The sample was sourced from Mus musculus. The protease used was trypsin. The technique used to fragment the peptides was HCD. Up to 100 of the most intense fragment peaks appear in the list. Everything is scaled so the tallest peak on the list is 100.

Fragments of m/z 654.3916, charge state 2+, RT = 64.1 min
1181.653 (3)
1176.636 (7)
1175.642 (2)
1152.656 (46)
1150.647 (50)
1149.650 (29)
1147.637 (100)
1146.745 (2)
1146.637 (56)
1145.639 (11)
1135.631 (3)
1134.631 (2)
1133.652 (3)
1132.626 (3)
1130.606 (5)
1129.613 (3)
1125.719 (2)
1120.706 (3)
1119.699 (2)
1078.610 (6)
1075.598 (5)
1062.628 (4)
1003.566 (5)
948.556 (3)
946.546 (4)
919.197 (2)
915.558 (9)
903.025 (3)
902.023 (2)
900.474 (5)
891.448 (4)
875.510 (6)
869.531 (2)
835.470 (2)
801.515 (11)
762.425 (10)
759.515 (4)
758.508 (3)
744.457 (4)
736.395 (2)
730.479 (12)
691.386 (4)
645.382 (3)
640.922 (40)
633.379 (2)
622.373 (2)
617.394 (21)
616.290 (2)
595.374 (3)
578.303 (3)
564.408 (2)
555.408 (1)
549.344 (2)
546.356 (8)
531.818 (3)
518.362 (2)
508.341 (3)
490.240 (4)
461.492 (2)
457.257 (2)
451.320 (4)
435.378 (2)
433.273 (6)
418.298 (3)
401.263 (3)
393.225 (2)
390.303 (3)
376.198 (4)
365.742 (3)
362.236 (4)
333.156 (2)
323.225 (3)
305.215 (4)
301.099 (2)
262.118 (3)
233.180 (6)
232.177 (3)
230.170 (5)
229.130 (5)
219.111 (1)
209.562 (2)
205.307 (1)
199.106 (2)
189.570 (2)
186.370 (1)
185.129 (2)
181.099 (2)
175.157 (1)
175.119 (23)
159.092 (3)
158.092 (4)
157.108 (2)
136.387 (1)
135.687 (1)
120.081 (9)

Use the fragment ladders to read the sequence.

The precursor ion at m/z 654.3916 carries charge 2+, so its neutral mass is 1306.769 Da.

The y-ion series, read from the C-terminus, with a start of 19.018 (water plus a proton):
y1 175.119: +156.101 = R
y3 393.225: +218.106 = a mass that would fit A + F
y5 578.303: +185.078 = a mass that would fit A + N, or G + Q
y6 691.386: +113.083 = L/I
y7 762.425: +71.039 = A
y8 875.510: +113.085 = L/I
y9 946.546: +71.036 = A
From the final y ion to the full peptide (MH+): 361.23 = G with the terminal +304.21

The b ions, taken from the N-terminus, build up from a proton (1.007):
b1 362.236: +361.229 = G with the terminal +304.21
b2 433.273: +71.037 = A
b3 546.356: +113.083 = L/I
b4 617.394: +71.038 = A
b5 730.479: +113.085 = L/I
b6 801.515: +71.036 = A
b7 915.558: +114.043 = N
b8 1062.628: +147.070 = F
The whole peptide (MH+ - H2O) lies 227.14 above the last b ion, matching a mass that would fit A + R, or L/I + N, or Q + V

From b 1062.628, y 175.119 and the neutral mass: 71.04 = A

So the match is [TMTpro]-GALAIANFAR, and its mass works out to 1306.768 Da. The ladders do not distinguish L from I.

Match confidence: almost certain
Assigned peaks:
175.119 → y1
393.225 → y3
578.303 → y5
691.386 → y6
762.425 → y7
875.510 → y8
946.546 → y9
362.236 → b1
433.273 → b2
546.356 → b3
617.394 → b4
730.479 → b5
801.515 → b6
915.558 → b7
1062.628 → b8
157.108 → y1-H2O
158.092 → y1-NH3
229.130 → y2-NH3
376.198 → y3-NH3
490.240 → y4-NH3
518.362 → a3
645.382 → p-H2O++
333.156 → internal ANF
120.081 → imm F
305.215 → tag ion